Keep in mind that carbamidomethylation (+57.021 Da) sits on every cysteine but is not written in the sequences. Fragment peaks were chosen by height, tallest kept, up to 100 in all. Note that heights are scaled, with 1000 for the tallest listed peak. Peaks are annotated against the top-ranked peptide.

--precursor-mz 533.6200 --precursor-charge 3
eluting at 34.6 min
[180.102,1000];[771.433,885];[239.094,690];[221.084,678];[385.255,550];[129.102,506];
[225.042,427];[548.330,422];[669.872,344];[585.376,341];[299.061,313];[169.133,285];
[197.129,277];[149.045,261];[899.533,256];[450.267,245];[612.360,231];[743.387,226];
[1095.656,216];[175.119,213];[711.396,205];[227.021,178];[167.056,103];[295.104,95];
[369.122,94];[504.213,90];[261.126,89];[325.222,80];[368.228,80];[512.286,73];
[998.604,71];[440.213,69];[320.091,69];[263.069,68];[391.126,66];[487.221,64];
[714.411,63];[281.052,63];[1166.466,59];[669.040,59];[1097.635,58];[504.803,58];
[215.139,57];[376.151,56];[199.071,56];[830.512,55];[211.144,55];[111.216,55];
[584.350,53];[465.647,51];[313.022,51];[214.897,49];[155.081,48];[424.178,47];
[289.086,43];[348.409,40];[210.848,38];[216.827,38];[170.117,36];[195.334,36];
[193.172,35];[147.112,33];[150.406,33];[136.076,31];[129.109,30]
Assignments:
771.433 y7
385.255 y3
548.330 y10++
669.872 y13++
585.376 y5
197.129 b2-CH4SO
899.533 y8
450.267 y8++
612.360 y12++
743.387 y14++
1095.656 y10
175.119 y1
504.213 b5
261.126 b2
325.222 PVK internal
368.228 y3-NH3
512.286 precursor-CH4SO+++
998.604 y9
440.213 b5-CH4SO
320.091 M(+15.99)DG internal
391.126 M(+15.99)DGA internal
714.411 y6
376.151 b3
Best match: IM(+15.99)DGAPVKGESIPIR
How sure: 0.90
Modified residues: oxidation on M2
Elemental formula: C69H119N19O22S
Theoretical neutral mass: 1597.8498 Da
Protein's organism: Homo sapiens
Measured neutral mass: 1597.838 Da
Order not fixed by the main ion series: G4-A5, S11-I12, P13-I14

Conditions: Sample source (organism): Homo sapiens. Frag. method: HCD.